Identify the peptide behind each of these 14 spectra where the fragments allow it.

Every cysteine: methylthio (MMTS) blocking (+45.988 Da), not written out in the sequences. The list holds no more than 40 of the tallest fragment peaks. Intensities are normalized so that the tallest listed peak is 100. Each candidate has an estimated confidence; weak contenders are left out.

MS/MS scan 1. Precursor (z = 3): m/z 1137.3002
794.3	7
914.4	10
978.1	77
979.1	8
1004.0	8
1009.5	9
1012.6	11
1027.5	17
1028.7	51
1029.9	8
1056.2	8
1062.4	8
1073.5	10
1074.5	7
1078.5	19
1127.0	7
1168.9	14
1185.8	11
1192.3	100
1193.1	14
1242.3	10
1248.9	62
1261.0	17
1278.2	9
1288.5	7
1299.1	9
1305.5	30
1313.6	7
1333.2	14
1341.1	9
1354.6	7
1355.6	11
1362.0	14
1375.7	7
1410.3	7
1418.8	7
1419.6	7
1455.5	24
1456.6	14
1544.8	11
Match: SEEVQDLLLLDVTPLSLGIETAGGVMTVLIKR (fairly high)
Calculated monoisotopic mass: 3408.8790 Da
Precursor error: -0.1 ppm
Intensity explained: 72%
Backbone bonds with an ion: 10 of 31
Fragment assignments:
1073.5,y10
1544.8,y15
978.1,y19++
1028.7,y20++
1078.5,y21++
1192.3,y23++
1248.9,y24++
1305.5,y25++
1362.0,y26++
914.4,b8
1027.5,b9
1354.6,b12
1455.5,b13
1168.9,b22++
1341.1,b26++
1410.3,y27-H2O++
1009.5,b9-H2O or b19-H2O++
1074.5,y10 isotope
1456.6,b13 isotope

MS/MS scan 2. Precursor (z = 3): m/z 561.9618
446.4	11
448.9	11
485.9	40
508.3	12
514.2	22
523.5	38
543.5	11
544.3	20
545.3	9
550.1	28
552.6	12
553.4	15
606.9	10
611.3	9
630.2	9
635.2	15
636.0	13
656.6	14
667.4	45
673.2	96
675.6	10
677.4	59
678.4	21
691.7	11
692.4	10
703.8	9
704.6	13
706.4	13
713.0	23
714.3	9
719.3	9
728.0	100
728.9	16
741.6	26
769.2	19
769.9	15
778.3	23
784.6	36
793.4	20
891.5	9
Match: QFFPEEISSM(+15.99)VLIK (fairly high)
Calculated monoisotopic mass: 1682.8589 Da
Precursor error: +2.7 ppm
Intensity explained: 14%
Backbone bonds with an ion: 5 of 13
Fragment assignments:
706.4,y6
793.4,y7
891.5,b7
446.4,b7++
606.9,b10++
656.6,b11++
713.0,b12++
778.3,b6 or y13++

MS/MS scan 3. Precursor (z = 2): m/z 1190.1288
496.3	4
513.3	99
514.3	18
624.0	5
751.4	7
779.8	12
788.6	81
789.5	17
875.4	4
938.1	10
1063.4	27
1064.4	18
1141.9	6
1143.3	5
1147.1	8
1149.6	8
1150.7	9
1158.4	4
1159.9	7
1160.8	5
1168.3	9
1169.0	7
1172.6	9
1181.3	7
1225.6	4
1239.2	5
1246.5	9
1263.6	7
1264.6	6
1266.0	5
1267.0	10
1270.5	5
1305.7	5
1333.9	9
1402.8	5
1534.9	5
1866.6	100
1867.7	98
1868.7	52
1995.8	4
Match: CLIEALDAIQPPSRPTDKPLR (fairly high)
Calculated monoisotopic mass: 2378.2450 Da
Precursor error: -0.8 ppm
Intensity explained: 65%
Backbone bonds with an ion: 5 of 20
Fragment assignments:
513.3,y4
1263.6,y11
788.6,y14++
938.1,y17++
875.4,b8
1866.6,b17
496.3,y4-NH3
1149.6,y10-NH3
1246.5,y11-NH3
779.8,y14-H2O++ or y14-NH3++
1181.3,precursor-H2O++
514.3,y4 isotope
1264.6,y11 isotope
1867.7,b17 isotope

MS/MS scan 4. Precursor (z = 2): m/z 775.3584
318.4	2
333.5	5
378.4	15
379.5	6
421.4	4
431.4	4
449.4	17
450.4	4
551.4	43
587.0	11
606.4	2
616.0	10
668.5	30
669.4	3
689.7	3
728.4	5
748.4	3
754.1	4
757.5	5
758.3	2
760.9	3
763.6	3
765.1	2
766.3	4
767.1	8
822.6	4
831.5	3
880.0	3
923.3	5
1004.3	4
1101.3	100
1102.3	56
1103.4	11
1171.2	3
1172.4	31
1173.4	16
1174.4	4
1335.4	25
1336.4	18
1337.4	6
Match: TLYAPFECTVTMK (high)
Calculated monoisotopic mass: 1548.7026 Da
Precursor error: -0.3 ppm
Intensity explained: 80%
Backbone bonds with an ion: 5 of 12
Fragment assignments:
728.4,y6
1004.3,y8
1101.3,y9
551.4,y9++
1172.4,y10
587.0,y10++
1335.4,y11
668.5,y11++
378.4,b3
449.4,b4
822.6,b7
431.4,b4-H2O
421.4,a4
766.3,precursor-H2O++
450.4,b4 isotope
1102.3,y9 isotope
1173.4,y10 isotope
1336.4,y11 isotope

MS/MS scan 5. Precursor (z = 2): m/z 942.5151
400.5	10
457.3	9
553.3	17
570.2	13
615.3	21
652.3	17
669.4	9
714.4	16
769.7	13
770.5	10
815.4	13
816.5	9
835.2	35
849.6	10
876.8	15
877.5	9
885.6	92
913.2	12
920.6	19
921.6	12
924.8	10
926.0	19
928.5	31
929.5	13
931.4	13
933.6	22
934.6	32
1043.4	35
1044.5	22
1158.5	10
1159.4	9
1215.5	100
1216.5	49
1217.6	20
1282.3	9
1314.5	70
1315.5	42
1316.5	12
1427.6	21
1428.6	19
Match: TNIQIVGDDLTVTNPKR (high)
Calculated monoisotopic mass: 1883.0112 Da
Precursor error: +2.3 ppm
Intensity explained: 64%
Backbone bonds with an ion: 10 of 16
Fragment assignments:
615.3,y5
714.4,y6
815.4,y7
928.5,y8
1043.4,y9
1158.5,y10
1215.5,y11
1314.5,y12
1427.6,y13
835.2,y15++
457.3,b4
570.2,b5
669.4,b6
553.3,b5-NH3
652.3,b6-NH3
933.6,precursor-H2O++
929.5,y8 isotope
1044.5,y9 isotope
1216.5,y11 isotope
1315.5,y12 isotope
1428.6,y13 isotope

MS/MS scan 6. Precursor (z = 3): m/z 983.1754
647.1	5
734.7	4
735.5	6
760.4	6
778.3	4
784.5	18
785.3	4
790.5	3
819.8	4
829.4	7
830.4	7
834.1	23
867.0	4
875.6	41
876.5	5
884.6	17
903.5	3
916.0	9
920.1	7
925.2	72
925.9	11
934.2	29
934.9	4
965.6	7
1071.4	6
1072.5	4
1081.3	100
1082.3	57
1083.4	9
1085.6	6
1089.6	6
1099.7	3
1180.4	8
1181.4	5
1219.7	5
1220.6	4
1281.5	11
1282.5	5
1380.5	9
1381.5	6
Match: ETAEAYLGKPVTHAVVTVPAYFNDAQR (fairly high)
Calculated monoisotopic mass: 2946.4876 Da
Precursor error: +5.7 ppm
Intensity explained: 78%
Backbone bonds with an ion: 7 of 26
Fragment assignments:
1081.3,y9
1180.4,y10
1281.5,y11
1380.5,y12
1085.6,y20++
778.3,b7
734.7,b14++
784.5,b15++
834.1,b16++
884.6,b17++
1099.7,b21++
647.1,b6-H2O
875.6,b17-H2O++
925.2,b26+++ or b18-H2O++
934.2,b18++ or y26-H2O+++
1082.3,y9 isotope
1181.4,y10 isotope
1282.5,y11 isotope
1381.5,y12 isotope

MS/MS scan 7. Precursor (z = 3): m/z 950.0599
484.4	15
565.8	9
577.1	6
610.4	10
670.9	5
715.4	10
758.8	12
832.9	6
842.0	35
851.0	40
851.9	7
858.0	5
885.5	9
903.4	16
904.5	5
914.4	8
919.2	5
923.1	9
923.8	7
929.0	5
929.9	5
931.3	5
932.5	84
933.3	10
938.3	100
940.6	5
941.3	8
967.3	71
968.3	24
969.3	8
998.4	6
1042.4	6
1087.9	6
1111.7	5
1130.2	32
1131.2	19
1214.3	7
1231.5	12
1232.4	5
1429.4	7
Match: (+42.01)-ADVEAHFETGDSGASTTYPM(+15.99)QCSALR (fairly high)
Calculated monoisotopic mass: 2847.1786 Da
Precursor error: -7.3 ppm
Intensity explained: 57%
Backbone bonds with an ion: 6 of 25
Fragment assignments:
967.3,y8
484.4,y8++
1130.2,y9
565.8,y9++
1231.5,y10
1042.4,b9
1429.4,b14
715.4,b14++
758.8,b15++
577.1,y5-H2O
923.1,b8-H2O
851.0,b17-H2O++
932.5,b18-H2O++
941.3,b8 or b18++
968.3,y8 isotope
1131.2,y9 isotope
1232.4,y10 isotope

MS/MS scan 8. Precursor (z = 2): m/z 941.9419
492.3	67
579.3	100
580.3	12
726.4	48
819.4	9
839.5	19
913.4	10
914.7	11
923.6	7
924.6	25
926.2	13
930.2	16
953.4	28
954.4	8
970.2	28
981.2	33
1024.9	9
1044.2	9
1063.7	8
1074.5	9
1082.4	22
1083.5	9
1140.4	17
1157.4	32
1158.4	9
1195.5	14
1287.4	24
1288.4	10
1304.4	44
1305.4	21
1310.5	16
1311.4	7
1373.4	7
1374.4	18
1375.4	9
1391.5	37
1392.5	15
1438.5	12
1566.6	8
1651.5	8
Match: NMAQQDLENLFSPYGR (high)
Calculated monoisotopic mass: 1881.8679 Da
Precursor error: +0.7 ppm
Intensity explained: 81%
Backbone bonds with an ion: 12 of 15
Fragment assignments:
492.3,y4
579.3,y5
726.4,y6
839.5,y7
953.4,y8
1082.4,y9
1195.5,y10
1310.5,y11
1438.5,y12
1566.6,y13
819.4,y14++
930.2,b8
1044.2,b9
1157.4,b10
1304.4,b11
1391.5,b12
1651.5,b14
1140.4,b10-NH3
1287.4,b11-NH3
1373.4,b12-H2O
1374.4,b12-NH3
580.3,y5 isotope
954.4,y8 isotope
1083.5,y9 isotope
1158.4,b10 isotope
1288.4,b11-NH3 isotope
1305.4,b11 isotope
1311.4,y11 isotope
1375.4,b12-NH3 isotope
1392.5,b12 isotope

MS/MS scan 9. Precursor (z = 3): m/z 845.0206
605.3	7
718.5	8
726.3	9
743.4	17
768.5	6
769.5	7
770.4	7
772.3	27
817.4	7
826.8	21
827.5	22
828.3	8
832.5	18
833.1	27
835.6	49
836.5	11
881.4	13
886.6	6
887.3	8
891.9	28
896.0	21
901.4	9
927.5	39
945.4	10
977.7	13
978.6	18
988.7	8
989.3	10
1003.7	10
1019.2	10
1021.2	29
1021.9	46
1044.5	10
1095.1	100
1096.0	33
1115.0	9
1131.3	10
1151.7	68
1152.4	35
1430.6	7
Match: DNLTLWTSDNQGDGDEPQNQGDN (low)
Fragment assignments:
772.3,y7
901.4,y8
743.4,b6
881.4,b16++
1115.0,b20++
726.3,b6-NH3
827.5,b7-NH3

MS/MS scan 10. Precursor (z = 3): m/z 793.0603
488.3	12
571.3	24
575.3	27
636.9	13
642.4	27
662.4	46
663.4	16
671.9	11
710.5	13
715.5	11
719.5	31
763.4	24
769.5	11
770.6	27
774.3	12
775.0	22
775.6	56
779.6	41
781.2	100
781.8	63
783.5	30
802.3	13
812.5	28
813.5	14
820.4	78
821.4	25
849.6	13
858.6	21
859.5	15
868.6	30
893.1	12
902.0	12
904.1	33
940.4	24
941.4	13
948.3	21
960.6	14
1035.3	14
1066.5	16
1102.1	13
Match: KSELLAGIQGGSGGSSQGTSSNQAR (high)
Calculated monoisotopic mass: 2376.1629 Da
Precursor error: -1.6 ppm
Intensity explained: 69%
Backbone bonds with an ion: 14 of 24
Fragment assignments:
488.3,y4
575.3,y5
763.4,y7
820.4,y8
948.3,y9
1035.3,y10
719.5,y16++
783.5,y17++
868.6,y19++
904.1,y20++
960.6,y21++
642.4,b6
812.5,b8
940.4,b9
671.9,b15++
715.5,b16++
779.6,b17++
858.6,b19++
902.0,b20++
1066.5,b23++
1102.1,b24++
802.3,y8-H2O
770.6,b17-H2O++
849.6,b19-H2O++
893.1,b20-H2O++
571.3,b5 or b12++
662.4,y6 or y14++
813.5,b8 isotope
821.4,y8 isotope
941.4,b9 isotope

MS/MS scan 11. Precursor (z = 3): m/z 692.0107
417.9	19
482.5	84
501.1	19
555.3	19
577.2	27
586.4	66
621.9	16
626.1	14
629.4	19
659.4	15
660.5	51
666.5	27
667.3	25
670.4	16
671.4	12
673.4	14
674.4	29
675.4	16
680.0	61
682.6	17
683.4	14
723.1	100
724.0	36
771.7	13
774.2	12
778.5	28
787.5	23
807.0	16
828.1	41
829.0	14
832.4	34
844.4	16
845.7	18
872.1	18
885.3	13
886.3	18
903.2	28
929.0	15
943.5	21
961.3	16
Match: AVNSEGESEPLETDTAIIAK (fairly high)
Calculated monoisotopic mass: 2073.0114 Da
Precursor error: -0.5 ppm
Intensity explained: 24%
Backbone bonds with an ion: 6 of 19
Fragment assignments:
832.4,y8
961.3,y9
586.4,y11++
787.5,y15++
501.1,b5
774.2,b8
903.2,b9
621.9,b12++
929.0,b18++
885.3,b9-H2O
886.3,b9-NH3 or y17-H2O++

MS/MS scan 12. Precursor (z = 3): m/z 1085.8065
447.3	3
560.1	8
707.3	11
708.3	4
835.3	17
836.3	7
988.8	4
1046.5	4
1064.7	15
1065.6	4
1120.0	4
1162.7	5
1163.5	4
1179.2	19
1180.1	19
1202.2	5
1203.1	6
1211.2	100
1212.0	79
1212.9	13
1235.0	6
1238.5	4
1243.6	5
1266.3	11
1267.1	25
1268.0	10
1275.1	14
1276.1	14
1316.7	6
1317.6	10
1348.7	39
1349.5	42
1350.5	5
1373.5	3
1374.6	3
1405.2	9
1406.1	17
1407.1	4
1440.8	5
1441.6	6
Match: CPEALFQPSFLGM(+15.99)ESCGIHETVYNSIM(+15.99)K (fairly high)
Calculated monoisotopic mass: 3254.3925 Da
Precursor error: +1.6 ppm
Intensity explained: 42%
Backbone bonds with an ion: 7 of 27
Fragment assignments:
988.8,y17++
1162.7,y20++
1211.2,y21++
1275.1,y22++
1348.7,y23++
1405.2,y24++
1440.8,y25++
447.3,b4
560.1,b5
707.3,b6
835.3,b7
1202.2,y21-H2O++
1266.3,y22-H2O++
708.3,b6 isotope
836.3,b7 isotope

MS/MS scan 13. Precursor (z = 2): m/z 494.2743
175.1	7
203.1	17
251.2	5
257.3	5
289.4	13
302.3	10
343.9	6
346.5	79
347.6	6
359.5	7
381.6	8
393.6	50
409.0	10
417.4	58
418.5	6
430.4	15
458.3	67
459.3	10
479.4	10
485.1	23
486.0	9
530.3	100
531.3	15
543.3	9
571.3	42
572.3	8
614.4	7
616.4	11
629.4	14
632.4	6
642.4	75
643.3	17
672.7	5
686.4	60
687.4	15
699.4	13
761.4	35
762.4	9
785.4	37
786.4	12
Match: AMVGVIAGGGR (high)
Calculated monoisotopic mass: 986.5331 Da
Precursor error: +0.9 ppm
Intensity explained: 67%
Backbone bonds with an ion: 7 of 10
Fragment assignments:
530.3,y6
629.4,y7
686.4,y8
343.9,y8++
785.4,y9
393.6,y9++
203.1,b2
302.3,b3
458.3,b5
571.3,b6
642.4,b7
699.4,b8
543.3,a6
614.4,a7
485.1,precursor-H2O++
459.3,b5 isotope
531.3,y6 isotope
572.3,b6 isotope
643.3,b7 isotope
687.4,y8 isotope
786.4,y9 isotope

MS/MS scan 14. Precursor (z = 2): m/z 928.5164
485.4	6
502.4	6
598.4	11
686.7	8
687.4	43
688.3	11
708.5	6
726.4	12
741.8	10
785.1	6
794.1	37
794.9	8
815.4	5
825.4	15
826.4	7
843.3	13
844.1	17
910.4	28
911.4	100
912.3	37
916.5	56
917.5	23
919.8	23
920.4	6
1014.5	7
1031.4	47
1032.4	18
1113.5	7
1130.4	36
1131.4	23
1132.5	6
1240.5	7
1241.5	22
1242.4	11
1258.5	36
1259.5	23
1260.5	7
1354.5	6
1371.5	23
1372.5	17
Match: AVVSQIQVDTQGQNLKK (high)
Calculated monoisotopic mass: 1855.0163 Da
Precursor error: +1.0 ppm
Intensity explained: 72%
Backbone bonds with an ion: 10 of 16
Fragment assignments:
502.4,y4
687.4,y6
815.4,y7
916.5,y8
1031.4,y9
1130.4,y10
1258.5,y11
1371.5,y12
686.7,y12++
794.1,y14++
843.3,y15++
598.4,b6
726.4,b7
825.4,b8
1354.5,b13
1014.5,y9-NH3
1113.5,y10-NH3
1240.5,y11-H2O
1241.5,y11-NH3
785.1,y14-H2O++
708.5,b7-H2O
919.8,precursor-H2O++
688.3,y6 isotope
826.4,b8 isotope
917.5,y8 isotope
1032.4,y9 isotope
1131.4,y10 isotope
1242.4,y11-NH3 isotope
1259.5,y11 isotope
1372.5,y12 isotope

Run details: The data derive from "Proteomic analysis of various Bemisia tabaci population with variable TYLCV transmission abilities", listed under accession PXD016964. Derived from Bemisia tabaci. The sample: material: whole adult insects; medium: cotton seedlings. Protease: trypsin. Spectra from LTQ Orbitrap Velos. MS2 resolution: low (0.5 m/z tolerance).